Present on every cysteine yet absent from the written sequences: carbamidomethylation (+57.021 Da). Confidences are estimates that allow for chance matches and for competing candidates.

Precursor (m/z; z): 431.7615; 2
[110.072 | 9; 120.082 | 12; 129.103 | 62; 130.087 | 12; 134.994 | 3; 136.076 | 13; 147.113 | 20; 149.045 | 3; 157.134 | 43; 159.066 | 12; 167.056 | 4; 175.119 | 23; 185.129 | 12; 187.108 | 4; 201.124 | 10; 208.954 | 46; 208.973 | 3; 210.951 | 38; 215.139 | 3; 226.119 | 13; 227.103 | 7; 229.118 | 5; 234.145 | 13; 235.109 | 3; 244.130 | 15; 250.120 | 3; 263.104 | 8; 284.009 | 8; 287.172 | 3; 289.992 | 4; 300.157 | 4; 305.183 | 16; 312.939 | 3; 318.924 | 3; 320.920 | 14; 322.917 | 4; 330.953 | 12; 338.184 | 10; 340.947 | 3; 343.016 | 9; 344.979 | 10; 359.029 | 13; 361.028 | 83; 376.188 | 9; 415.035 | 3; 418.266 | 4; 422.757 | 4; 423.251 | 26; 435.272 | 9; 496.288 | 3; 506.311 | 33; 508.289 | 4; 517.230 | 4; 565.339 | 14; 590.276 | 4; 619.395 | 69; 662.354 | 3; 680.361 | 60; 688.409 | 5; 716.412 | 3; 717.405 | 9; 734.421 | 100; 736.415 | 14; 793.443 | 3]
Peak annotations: 175.119 [y1 +R], 435.272 [y3 +FL], 506.311 [y4 +A], 619.395 [y5 +L], 734.421 [y6 +N[Deamidated]], 244.130 [b2 +KN[Deamidated]], 688.409 [b6], 226.119 [b2-H2O], 227.103 [b2-NH3], 422.757 [prec-H2O++], 423.251 [prec-NH3++], 300.157 [N[Deamidated]LA internal], 120.082 [imm. F]
Potential peptides:
- KN[Deamidated]LAFLR, probability 99%
Modifications: deamidation on N2 | Intensity explained: 33% | Organism: Homo sapiens

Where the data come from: Taxonomy: Homo sapiens. The enzyme used for digestion was trypsin. Fragmentation: HCD.